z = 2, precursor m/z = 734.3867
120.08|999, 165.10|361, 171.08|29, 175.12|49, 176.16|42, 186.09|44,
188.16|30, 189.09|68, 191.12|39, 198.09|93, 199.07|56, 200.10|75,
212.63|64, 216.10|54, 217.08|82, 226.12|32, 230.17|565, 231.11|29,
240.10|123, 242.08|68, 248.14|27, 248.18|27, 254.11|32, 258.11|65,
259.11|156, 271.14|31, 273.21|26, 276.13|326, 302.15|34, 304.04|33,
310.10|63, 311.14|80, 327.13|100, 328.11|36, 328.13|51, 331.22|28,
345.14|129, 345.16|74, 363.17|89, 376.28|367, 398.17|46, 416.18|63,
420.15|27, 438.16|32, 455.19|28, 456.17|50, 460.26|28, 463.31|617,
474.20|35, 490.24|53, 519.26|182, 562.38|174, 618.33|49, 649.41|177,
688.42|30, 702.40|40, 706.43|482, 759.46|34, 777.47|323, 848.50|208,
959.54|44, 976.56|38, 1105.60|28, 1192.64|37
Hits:
  FQSEQAAGSVSK(tmt) (secure)
Formula: C60[13C]4H103N16[15N]O22 | Calculated mass: 1466.7568 Da | Precursor error: +1.4 ppm | Backbone bonds with an ion: 10 of 11 | From protein: Mitochondrial fission 1 protein (Fis1, Q9CQ92) | Organism: Mus musculus | Observed mass: 1466.759 Da | Residues the ladder does not order: F1-Q2
Peak labels:
376.28 → y1
463.31 → y2
562.38 → y3
649.41 → y4
706.43 → y5
777.47 → y6
848.50 → y7
976.56 → y8
1105.60 → y9
1192.64 → y10
276.13 → b2
363.17 → b3
688.42 → y5-H2O
759.46 → y6-H2O
959.54 → y8-NH3
259.11 → b2-NH3
345.16 → b3-H2O
474.20 → b4-H2O
248.14 → a2
189.09 → int. SE-CO
198.09 → int. QS-H2O
199.07 → int. SE-H2O
200.10 → int. QA
216.10 → int. QS
217.08 → int. SE
240.10 → int. EQ-H2O
258.11 → int. EQ
271.14 → int. QAA
327.13 → int. QSE-H2O
345.14 → int. QSE
416.18 → int. SEQA
120.08 → F immonium
230.17 → intact tag

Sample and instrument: Material from Mus musculus was analysed. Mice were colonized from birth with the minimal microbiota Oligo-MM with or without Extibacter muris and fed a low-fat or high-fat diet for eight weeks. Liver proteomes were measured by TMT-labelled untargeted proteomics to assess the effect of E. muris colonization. The sample: material: liver. The proteins underwent trypsin digestion. Acquired on Q Exactive HF.